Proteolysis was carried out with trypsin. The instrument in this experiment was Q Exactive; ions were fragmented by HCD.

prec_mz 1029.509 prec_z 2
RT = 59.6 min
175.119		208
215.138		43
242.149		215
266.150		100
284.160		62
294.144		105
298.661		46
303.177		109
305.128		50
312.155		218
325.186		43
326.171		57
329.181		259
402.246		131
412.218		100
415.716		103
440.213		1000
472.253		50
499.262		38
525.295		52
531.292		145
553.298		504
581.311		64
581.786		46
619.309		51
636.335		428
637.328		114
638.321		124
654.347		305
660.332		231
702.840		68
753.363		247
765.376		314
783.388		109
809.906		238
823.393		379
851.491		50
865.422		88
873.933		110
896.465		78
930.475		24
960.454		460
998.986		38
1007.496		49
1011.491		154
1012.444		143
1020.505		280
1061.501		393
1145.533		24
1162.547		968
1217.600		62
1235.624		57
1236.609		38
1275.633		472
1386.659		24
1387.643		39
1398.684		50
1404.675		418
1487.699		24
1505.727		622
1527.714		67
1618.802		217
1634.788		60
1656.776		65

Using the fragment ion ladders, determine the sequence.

The 2+ precursor at m/z 1029.509 corresponds to a neutral mass of 2057.003 Da.

From a start of water plus a proton (19.018), the y ions read from the C-terminal end:
y1 175.119: +156.101 = R
y2 303.177: +128.058 = Q
y3 402.246: +99.069 = V
y4 531.292: +129.046 = E
y5 660.332: +129.040 = E
y6 823.393: +163.061 = Y
y7 960.454: +137.061 = H
y8 1061.501: +101.047 = T
y9 1162.547: +101.046 = T
y10 1275.633: +113.086 = L/I
y11 1404.675: +129.042 = E
y12 1505.727: +101.052 = T
y13 1618.802: +113.075 = L/I
Mass difference, last y ion to MH+: 439.21 = a gap of unknown composition

The b series goes from the N-terminus, and its starting value is a proton (1.007):
b(n) 312.155: +311.148 = a gap of unknown composition
b(n) 440.213: +128.058 = Q
b(n) 553.298: +113.085 = L/I
b(n) 654.347: +101.049 = T
b(n) 783.388: +129.041 = E
b(n) 896.465: +113.077 = L/I
b(n) 1235.624: +339.159 = a gap of unknown composition
b(n) 1398.684: +163.060 = Y
b(n) 1656.776: +258.092 = perhaps E + E
Mass difference, last b ion to MH+ minus H2O: 383.22 = a gap of unknown composition

From these steps alone: [311.148 Da]QLTELTTHYEEVQR. L stands for leucine or isoleucine, which have the same mass.

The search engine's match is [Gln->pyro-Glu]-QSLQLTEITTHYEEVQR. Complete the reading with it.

Gap 311.148 -> [Gln->pyro-Glu]-QSL (311.148)
Total: 2057.007 Da calculated, 2057.003 Da from the precursor.

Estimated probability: 99%
Ion assignments:
y1 175.119
int LT 215.138
int LQ 242.149
a3 284.160
b3-H2O 294.144
y2 303.177
b3 312.155
int SLQ 329.181
y3 402.246
a4 412.218
b4 440.213
y4 531.292
b5 553.298
b6-H2O 636.335
y10^2 638.321
b6 654.347
y5 660.332
y11^2 702.840
y12^2 753.363
b7-H2O 765.376
b7 783.388
y13^2 809.906
y6 823.393
y14-NH3^2 865.422
y14^2 873.933
b8 896.465
y15^2 930.475
y7 960.454
precursor-H2O^2 1020.505
y8 1061.501
y9-NH3 1145.533
y9 1162.547
b11 1235.624
y10 1275.633
y11-H2O 1386.659
y11-NH3 1387.643
b12 1398.684
y11 1404.675
y12-H2O 1487.699
y12 1505.727
y13 1618.802
b14 1656.776